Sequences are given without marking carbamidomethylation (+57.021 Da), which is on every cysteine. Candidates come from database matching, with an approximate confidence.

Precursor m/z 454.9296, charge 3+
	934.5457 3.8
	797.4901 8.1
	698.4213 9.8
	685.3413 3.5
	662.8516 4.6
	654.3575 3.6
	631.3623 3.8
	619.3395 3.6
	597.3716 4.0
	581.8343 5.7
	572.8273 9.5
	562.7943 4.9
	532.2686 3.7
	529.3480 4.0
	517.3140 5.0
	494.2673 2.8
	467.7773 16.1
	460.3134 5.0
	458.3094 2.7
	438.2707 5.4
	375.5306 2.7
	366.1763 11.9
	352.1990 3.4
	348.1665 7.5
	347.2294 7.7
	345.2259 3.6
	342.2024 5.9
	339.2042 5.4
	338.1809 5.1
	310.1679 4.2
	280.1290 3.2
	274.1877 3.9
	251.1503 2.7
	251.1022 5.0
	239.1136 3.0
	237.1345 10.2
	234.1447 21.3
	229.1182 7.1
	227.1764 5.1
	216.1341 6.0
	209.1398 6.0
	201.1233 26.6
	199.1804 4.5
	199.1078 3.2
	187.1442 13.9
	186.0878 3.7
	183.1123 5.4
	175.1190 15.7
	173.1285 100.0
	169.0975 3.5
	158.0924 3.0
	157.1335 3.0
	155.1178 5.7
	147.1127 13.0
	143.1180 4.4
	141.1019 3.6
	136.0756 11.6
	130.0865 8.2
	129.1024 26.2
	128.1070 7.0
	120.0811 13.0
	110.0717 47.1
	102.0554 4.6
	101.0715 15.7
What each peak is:
102.0554 → Imm-E
110.0717 → Imm-H
129.1024 → y1-H2O+
130.0865 → y1-NH3+
147.1127 → y1+
173.1285 → a2+
183.1123 → b2-H2O+
199.1804 → internal-LL-CO
201.1233 → b2+
209.1398 → internal-VH-CO
216.1341 → y2-H2O+
227.1764 → internal-LL
229.1182 → internal-VE
234.1447 → y2+
237.1345 → internal-VH
239.1136 → internal-TH
251.1503 → internal-HL
338.1809 → internal-HVT
347.2294 → y3+
348.1665 → internal-EVH-H2O
352.1990 → internal-THL
366.1763 → internal-EVH
460.3134 → y4+
467.7773 → y8++
517.3140 → y9++
572.8273 → y10-H2O++
581.8343 → y10++
597.3716 → y5+
631.3623 → y11++
698.4213 → y6+
797.4901 → y7+
934.5457 → y8+
Call: TVEVHVTHLLSK
Certainty: 99%
Mods: none
Precursor error: +0.2 ppm
Share of listed intensity explained: 69%
Species: Myxococcus xanthus
Neutral mass: 1361.767 Da
Order taken from the database: none

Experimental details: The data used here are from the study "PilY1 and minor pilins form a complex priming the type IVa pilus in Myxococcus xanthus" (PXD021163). Source organism: Myxococcus xanthus DK 1622. Experimental condition: strain: DK1622 derivative. Proteins were subjected to digestion with trypsin. Instrument = Q Exactive.